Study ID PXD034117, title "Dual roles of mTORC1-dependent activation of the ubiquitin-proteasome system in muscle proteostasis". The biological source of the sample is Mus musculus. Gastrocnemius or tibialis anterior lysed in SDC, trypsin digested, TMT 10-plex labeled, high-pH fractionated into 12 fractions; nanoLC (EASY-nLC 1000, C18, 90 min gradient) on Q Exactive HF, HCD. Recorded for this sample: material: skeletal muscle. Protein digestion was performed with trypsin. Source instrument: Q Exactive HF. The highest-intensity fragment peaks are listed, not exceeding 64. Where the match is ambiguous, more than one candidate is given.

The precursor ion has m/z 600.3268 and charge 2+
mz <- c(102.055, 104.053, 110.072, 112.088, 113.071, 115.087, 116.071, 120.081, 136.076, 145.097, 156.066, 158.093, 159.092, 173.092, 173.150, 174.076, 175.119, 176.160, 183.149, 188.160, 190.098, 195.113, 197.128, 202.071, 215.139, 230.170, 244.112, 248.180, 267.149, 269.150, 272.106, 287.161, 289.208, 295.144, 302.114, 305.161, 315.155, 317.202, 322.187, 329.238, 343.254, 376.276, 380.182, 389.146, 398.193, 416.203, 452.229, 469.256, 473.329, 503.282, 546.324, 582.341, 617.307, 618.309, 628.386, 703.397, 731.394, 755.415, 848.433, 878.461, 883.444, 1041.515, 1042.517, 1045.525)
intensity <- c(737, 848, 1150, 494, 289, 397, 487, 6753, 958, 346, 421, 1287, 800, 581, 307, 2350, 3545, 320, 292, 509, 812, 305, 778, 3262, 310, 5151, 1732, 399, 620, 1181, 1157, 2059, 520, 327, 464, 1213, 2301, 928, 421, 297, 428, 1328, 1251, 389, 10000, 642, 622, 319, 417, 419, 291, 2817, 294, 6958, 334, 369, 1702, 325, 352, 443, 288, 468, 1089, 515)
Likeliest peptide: (+229.16)-SWDIFFR [secure]
Chemical formula: C56[13C]4H83N12[15N]O13
Mass error: +4.4 ppm
Neutral mass: 1198.639 Da
Stretches of unproven order: none
What each peak is: 112.088 Imm-R-NH3, 120.081 Imm-F, 158.093 y1-NH3, 159.092 Imm-W, 175.119 y1, 230.170 tag ion, 289.208 a1, 305.161 y2-NH3, 317.202 b1, 322.187 y2, 452.229 y3-NH3, 469.256 y3, 503.282 b2, 582.341 y4, 618.309 b3, 703.397 a4, 731.394 b4, 878.461 b5, 883.444 y6